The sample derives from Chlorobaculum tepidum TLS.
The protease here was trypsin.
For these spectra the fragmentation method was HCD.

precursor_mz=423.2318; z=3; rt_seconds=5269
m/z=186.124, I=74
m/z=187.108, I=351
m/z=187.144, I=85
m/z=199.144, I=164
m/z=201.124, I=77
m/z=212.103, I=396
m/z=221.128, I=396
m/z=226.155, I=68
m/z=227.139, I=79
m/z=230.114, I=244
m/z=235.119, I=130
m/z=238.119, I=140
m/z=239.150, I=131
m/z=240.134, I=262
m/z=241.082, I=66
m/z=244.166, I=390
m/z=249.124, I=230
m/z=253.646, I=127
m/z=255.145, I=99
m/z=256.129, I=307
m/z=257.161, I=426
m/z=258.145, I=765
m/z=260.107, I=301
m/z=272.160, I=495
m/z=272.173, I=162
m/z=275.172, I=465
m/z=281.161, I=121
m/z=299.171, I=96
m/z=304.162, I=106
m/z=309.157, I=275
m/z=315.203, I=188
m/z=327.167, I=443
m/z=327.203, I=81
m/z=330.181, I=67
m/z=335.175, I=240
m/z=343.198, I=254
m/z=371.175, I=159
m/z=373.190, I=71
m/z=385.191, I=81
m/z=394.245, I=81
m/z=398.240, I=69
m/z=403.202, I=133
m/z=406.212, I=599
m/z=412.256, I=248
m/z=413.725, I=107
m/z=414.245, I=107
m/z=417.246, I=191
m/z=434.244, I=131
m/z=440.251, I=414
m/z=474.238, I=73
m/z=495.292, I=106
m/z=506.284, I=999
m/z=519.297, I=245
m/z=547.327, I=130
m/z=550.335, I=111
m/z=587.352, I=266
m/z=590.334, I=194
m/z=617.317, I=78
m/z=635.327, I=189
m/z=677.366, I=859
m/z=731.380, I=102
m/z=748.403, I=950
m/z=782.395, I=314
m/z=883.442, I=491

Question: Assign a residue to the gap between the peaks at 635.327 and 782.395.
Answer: A gap of 147.068 fits phenylalanine (F), residue mass 147.068.

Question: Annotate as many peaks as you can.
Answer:
* 272.17 = y2 +PR
* 506.28 = y4 +PH
* 253.65 = y4++
* 635.33 = y5 +E
* 782.40 = y6 +F
* 883.44 = y7 +T
* 187.11 = b2 +SV
* 255.15 = y2-NH3
* 617.32 = y5-H2O

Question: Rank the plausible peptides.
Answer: SVVVTFEPHPR
Estimated confidence: confident